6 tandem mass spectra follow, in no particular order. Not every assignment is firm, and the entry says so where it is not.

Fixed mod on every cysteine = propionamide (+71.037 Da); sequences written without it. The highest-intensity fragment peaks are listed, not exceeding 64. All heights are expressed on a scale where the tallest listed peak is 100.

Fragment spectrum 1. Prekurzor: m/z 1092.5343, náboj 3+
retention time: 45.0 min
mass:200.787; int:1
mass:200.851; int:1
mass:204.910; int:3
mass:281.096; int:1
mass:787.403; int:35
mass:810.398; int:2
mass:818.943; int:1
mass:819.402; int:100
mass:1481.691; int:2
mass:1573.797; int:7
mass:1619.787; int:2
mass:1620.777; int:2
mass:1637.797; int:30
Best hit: SPFETITDNTPFTSVNHMVLDSIYFSRR picked at isotope +1
Probability: 45%
Identified fragments:
- y(13)++, 819.402
- b(15), 1637.797
- y(13)-NH3, 1620.777
- y(13)-H2O++, 810.398
- b(15)-H2O, 1619.787

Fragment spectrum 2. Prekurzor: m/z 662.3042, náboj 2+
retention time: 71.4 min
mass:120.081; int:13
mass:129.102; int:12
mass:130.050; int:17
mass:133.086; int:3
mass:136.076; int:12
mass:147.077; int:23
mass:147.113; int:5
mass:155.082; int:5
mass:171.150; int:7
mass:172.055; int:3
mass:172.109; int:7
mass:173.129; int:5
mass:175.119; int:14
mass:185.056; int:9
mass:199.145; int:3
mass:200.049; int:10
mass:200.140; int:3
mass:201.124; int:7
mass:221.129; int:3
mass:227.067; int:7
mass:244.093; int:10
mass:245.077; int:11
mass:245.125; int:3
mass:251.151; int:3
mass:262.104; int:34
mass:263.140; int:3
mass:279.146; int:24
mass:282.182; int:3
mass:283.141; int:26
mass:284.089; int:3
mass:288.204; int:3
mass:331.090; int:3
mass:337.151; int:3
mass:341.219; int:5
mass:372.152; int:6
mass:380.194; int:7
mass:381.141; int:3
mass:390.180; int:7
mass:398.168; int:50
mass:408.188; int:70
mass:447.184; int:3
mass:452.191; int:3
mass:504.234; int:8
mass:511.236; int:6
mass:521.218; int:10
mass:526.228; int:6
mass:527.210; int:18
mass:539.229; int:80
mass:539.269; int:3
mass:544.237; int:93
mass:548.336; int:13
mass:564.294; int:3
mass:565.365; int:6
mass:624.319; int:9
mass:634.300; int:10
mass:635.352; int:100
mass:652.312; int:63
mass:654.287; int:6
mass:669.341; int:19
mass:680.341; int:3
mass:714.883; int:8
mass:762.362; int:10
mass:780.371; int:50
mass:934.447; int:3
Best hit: [Formyl]-IHEMLQPGQDQ
Probability: 90%
Identified fragments:
- y(1), 147.077
- y(2), 262.104
- y(4), 447.184
- y(5), 544.237
- b(2), 279.146
- b(3), 408.188
- b(4), 539.229
- b(5), 652.312
- b(6), 780.371
- b(8), 934.447
- y(1)-NH3, 130.050
- y(2)-H2O, 244.093
- y(2)-NH3, 245.077
- y(3)-H2O, 372.152
- y(5)-H2O, 526.228
- y(5)-NH3, 527.210
- y(6)-H2O, 654.287
- b(3)-H2O, 390.180
- b(4)-H2O, 521.218
- b(5)-H2O, 634.300
- b(6)-H2O, 762.362
- a(2), 251.151
- a(3), 380.194
- a(4), 511.236
- a(5), 624.319
- int. PG, 155.082
- int. QPG, 283.141
- int. PGQD, 398.168

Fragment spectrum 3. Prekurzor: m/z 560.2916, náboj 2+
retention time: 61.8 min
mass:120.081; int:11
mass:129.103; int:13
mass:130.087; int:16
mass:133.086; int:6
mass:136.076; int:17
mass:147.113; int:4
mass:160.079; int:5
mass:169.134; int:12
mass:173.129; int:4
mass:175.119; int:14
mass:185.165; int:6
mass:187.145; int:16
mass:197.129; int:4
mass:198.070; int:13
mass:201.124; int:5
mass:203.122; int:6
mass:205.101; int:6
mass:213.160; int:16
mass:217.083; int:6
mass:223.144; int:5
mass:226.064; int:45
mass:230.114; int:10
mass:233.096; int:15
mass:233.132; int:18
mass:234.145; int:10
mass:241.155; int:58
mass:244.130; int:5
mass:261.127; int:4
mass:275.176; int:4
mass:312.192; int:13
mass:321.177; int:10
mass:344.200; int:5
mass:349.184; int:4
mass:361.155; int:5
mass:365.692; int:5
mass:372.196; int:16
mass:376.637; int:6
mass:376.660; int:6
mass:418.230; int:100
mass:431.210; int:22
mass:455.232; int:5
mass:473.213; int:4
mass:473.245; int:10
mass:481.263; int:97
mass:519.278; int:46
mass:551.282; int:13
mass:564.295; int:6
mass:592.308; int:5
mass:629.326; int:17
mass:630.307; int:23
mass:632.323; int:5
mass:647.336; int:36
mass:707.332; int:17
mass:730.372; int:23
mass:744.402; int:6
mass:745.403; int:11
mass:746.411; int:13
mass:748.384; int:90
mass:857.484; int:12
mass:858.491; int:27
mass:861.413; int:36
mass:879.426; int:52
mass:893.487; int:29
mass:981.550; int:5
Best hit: [Formyl]-IVMTQTPSSK
Probability: 90%
Identified fragments:
- y(1), 147.113
- y(2), 234.145
- y(3), 321.177
- y(4), 418.230
- y(5), 519.278
- y(6), 647.336
- y(7), 748.384
- y(8), 879.426
- b(2), 241.155
- b(3), 372.196
- b(4), 473.245
- y(1)-H2O, 129.103
- y(1)-NH3, 130.087
- y(6)-H2O, 629.326
- y(6)-NH3, 630.307
- y(7)-H2O, 730.372
- y(7)-H2O++, 365.692
- y(8)-H2O, 861.413
- y(8)-H2O++, 431.210
- b(2)-H2O, 223.144
- b(4)-H2O, 455.232
- a(2), 213.160
- a(3), 344.200
- p-H2O++, 551.282
- int. MT-CO, 205.101
- int. TQ, 230.114
- int. MT, 233.096
- int. MTQ, 361.155

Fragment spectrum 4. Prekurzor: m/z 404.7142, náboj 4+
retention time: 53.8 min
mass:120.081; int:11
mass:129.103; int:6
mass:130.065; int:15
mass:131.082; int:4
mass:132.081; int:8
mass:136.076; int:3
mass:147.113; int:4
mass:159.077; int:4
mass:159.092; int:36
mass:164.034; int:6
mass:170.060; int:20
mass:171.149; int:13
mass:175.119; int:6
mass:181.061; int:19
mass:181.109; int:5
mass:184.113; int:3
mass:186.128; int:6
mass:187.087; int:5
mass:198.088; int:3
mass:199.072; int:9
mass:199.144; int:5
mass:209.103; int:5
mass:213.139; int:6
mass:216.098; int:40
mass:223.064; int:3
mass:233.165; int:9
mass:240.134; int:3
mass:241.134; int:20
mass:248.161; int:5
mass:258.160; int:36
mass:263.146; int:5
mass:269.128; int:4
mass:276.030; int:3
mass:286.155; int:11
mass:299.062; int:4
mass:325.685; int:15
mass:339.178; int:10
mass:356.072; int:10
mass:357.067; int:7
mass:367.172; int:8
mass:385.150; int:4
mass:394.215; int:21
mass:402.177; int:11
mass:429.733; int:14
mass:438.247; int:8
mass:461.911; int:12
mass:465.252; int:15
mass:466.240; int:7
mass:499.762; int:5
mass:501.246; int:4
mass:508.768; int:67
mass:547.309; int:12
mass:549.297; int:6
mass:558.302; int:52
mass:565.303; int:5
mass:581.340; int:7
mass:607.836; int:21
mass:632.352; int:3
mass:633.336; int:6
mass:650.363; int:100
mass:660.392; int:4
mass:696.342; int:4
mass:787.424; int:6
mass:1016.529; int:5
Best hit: unidentified

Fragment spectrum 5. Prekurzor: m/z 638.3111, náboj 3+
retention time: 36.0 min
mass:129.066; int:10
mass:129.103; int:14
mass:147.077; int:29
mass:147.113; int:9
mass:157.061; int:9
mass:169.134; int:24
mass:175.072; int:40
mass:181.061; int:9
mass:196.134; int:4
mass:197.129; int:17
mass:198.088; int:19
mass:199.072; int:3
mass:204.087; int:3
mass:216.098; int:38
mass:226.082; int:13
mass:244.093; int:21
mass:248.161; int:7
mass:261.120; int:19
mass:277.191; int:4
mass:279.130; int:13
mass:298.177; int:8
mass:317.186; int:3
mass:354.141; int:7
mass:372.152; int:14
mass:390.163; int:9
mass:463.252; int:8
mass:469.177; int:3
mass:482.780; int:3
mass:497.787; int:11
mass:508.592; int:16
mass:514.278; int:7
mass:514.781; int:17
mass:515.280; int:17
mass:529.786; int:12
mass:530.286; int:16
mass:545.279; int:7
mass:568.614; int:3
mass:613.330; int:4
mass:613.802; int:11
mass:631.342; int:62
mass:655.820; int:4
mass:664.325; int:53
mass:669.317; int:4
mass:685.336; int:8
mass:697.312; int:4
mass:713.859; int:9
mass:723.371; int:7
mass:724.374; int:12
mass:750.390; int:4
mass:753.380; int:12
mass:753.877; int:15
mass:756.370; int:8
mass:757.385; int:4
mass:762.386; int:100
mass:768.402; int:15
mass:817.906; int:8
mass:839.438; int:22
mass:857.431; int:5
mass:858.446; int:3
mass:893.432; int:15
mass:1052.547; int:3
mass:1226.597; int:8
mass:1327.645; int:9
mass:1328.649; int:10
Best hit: SSSQPVTCNVAHPATNTK
Probability: 99%
Identified fragments:
- y(1), 147.113
- y(2), 248.161
- y(4), 463.252
- y(6), 631.342
- y(7), 768.402
- y(8), 839.438
- y(10), 1052.547
- y(11), 1226.597
- y(11)++, 613.802
- y(12), 1327.645
- y(12)++, 664.325
- y(13)++, 713.859
- y(14)++, 762.386
- b(2), 175.072
- b(4), 390.163
- y(1)-H2O, 129.103
- y(6)-H2O, 613.330
- y(7)-H2O, 750.390
- y(14)-H2O++, 753.380
- y(14)-NH3++, 753.877
- y(15)-NH3++, 817.906
- b(2)-H2O, 157.061
- b(3)-H2O, 244.093
- b(4)-H2O, 372.152
- b(7)-H2O, 669.317
- a(2), 147.077
- int. PV-CO, 169.134
- int. PV, 197.129
- int. SQ-H2O, 198.088
- int. SQ, 216.098
- int. PVT, 298.177
- int. PVTCNV, 685.336
- y(12) iso1, 1328.649

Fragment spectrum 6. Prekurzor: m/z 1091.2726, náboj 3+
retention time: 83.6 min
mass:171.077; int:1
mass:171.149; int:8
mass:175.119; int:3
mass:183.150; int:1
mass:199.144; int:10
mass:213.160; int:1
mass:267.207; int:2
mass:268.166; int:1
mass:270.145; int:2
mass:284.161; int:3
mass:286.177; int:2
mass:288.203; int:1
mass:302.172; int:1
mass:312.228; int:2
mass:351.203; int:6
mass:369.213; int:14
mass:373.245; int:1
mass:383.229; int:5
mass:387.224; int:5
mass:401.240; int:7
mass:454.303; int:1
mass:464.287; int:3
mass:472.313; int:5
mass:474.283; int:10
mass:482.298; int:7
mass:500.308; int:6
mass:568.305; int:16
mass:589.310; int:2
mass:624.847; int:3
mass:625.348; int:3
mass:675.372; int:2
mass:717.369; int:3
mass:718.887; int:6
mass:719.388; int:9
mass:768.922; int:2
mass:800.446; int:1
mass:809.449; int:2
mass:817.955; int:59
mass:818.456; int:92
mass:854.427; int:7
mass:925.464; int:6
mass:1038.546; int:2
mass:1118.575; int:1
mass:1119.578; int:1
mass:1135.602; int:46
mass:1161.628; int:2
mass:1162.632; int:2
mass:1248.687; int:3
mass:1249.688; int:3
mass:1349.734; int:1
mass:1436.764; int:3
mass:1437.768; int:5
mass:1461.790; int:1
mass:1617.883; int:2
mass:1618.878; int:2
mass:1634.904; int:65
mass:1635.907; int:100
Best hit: unassigned

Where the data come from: Sample species: Homo sapiens. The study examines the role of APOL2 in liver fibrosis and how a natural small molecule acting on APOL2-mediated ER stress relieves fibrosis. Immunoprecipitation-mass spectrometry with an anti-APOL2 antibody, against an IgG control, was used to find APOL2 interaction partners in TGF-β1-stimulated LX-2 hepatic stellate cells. The sample: strain: LX-2; material: cell lysate; treatment: TGF-β1. Protease: trypsin. Run on Q Exactive, fragmented with HCD.